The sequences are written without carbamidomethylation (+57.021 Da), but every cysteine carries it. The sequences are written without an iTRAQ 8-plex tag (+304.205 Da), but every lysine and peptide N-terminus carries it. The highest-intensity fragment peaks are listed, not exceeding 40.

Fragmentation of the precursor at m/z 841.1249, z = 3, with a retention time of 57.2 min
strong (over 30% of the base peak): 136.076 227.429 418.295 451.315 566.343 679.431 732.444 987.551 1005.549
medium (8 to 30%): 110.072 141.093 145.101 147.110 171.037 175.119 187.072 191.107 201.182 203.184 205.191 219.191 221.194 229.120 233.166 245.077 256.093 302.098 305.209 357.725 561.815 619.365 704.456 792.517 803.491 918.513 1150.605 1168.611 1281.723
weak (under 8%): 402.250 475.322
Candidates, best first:
1. LGGSLADSYLDEGFLLDK (confident)
Molecular formula: C100[13C]14H181N25[15N]2O36; Mass error: -1.8 ppm; Intensity explained: 69%; Bond coverage: 13 of 17; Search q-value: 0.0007; Measured neutral mass: 2520.353 Da; Order not fixed by the main ion series: G3-S4, D11-F14
Peak assignments: imm. Y 136.076, y1 451.315, y2 566.343, y3 679.431, b8 1005.549, b1 418.295, b8-H2O 987.551, b5 732.444, b7 918.513, b6 803.491, b4 619.365, b9 1168.611, cleaved tag 305.209, y4 792.517, internal-DE 245.077, b9-H2O 1150.605, internal-AD 187.072, internal-LD 229.120, a5 704.456, internal-DEG 302.098, b10 1281.723, b2 475.322

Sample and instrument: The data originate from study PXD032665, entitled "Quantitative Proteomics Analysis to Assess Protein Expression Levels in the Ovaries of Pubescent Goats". Biological source: Capra hircus. Sample conditions: strain: Anhui white goat; material: ovary; itraq mix: prepubertal and pubertal ovaries. Proteins were proteolysed with trypsin. The instrument used was Q Exactive HF.